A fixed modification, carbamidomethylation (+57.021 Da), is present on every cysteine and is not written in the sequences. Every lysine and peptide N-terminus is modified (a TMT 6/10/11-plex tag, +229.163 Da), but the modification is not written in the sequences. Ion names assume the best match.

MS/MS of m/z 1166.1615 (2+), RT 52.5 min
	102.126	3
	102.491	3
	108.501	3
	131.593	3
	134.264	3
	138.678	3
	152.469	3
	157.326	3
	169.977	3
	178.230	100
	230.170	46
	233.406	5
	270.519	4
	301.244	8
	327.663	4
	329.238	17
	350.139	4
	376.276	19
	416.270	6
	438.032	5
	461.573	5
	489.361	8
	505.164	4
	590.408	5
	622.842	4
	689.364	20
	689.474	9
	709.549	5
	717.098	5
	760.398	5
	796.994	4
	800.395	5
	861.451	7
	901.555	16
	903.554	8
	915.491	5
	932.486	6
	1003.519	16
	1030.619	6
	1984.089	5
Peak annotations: 376.276 [y1+ +K], 489.361 [y2+ +L], 590.408 [y3+ +T], 689.474 [y4+ +V], 901.555 [y6+ +PD], 329.238 [b1+ +V], 416.270 [b2+ +S], 689.364 [b5+ +GTD], 760.398 [b6+ +A], 861.451 [b7+ +T], 932.486 [b8+ +A], 1003.519 [b9+ +A], 301.244 [a1+], 230.170 [tag ion]
Best candidate: VSGTDATAALSVGAPDVTLK (0.99)
Modifications: only the fixed ones
Molecular formula: C96[13C]8H177N23[15N]2O34
Theoretical neutral mass: 2330.3099 Da
Precursor error: -0.6 ppm
Protein match: AHNAK nucleoprotein (Ahnak, A0ABK0LFP9)
Position in protein: 5149-5168
Protein's organism: Rattus norvegicus
Residues the ladder does not order: G3-D5, L10-A14, P15-D16

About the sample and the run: The sample was obtained from Rattus norvegicus. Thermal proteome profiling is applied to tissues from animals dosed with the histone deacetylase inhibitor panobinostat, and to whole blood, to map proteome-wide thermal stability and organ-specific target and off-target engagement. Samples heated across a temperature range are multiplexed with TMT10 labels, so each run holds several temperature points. Digestion: trypsin. Acquired on Q Exactive with HCD.